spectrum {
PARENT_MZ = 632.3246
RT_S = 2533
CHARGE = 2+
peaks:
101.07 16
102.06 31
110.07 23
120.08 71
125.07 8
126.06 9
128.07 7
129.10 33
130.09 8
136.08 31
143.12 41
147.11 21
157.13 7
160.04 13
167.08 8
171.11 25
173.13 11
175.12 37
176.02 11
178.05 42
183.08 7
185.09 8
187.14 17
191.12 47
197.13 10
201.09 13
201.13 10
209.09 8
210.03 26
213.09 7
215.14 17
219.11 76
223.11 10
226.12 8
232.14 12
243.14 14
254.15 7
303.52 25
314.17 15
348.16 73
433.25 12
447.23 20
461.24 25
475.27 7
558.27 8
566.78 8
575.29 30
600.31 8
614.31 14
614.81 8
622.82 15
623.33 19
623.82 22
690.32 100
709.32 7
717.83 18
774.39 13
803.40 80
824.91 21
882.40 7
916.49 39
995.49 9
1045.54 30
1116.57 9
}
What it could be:
  FAELIDQSQGR: 0.99
Error: +7.2 ppm
Matched intensity: 56%
Backbone bonds with an ion: 9 of 10
Source protein: RNase adapter RapZ (rapZ, A0ABT6TPN3)
Precursor neutral mass: 1262.635 Da
Annotated peaks: 690.32 is y6, 803.40 is y7, 219.11 is b2, 348.16 is b3, 120.08 is immonium F, 191.12 is a2, 916.49 is y8, 175.12 is y1, 102.06 is immonium E, 575.29 is y5, 1045.54 is y9, 461.24 is b4, 447.23 is y4, 215.14 is int(EL-CO), 101.07 is immonium Q, 314.17 is int(AEL), 243.14 is int(EL), 201.09 is int(AE), 433.25 is a4, 232.14 is y2, 1116.57 is y10, 183.08 is int(AE-H2O)

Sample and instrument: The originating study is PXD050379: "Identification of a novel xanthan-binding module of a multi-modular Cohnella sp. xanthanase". Sample organism: Cohnella sp. Recorded for this sample: strain: 56 VKM B-36720; genome: JAZDQE000000000; material: culture supernatant (secretome); extract: in-gel tryptic digest. The digest was prepared with trypsin. The instrument in this experiment was Q Exactive HF; ions were fragmented by HCD.